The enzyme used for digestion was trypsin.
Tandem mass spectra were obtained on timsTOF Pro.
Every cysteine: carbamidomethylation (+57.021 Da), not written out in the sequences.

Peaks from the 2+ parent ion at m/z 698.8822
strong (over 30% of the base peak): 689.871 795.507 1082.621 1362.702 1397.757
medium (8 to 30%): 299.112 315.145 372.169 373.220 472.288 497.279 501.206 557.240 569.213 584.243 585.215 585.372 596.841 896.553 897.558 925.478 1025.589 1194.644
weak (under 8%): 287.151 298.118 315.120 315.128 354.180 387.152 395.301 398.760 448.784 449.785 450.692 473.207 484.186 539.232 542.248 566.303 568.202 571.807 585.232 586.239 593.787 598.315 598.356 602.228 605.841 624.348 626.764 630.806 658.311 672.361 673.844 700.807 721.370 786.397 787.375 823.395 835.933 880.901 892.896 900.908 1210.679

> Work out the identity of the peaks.
373.220 y3 | 472.288 y4 | 585.372 y5 | 795.507 y7 | 896.553 y8 | 448.784 y8++ | 1025.589 y9 | 1082.621 y10 | 1210.679 y11 | 605.841 y11++ | 315.145 b2 | 372.169 b3 | 501.206 b4 | 925.478 b8 | 596.841 y11-H2O++ | 298.118 b2-NH3 | 484.186 b4-NH3 | 584.243 b5-H2O | 585.232 b5-NH3 | 287.151 a2 | 689.871 parent-H2O++ | 315.128 int(QGE) | 897.558 y8 isotope

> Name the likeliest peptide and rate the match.
WQGETPLLVTPR
Conf.: 99%

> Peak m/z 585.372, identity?
What appears at m/z 585.372 is y5, namely the last 5 residues (LVTPR), charge 1+.

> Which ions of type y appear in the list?
y3, y4, y5, y7, y8, y9, y10 and y11.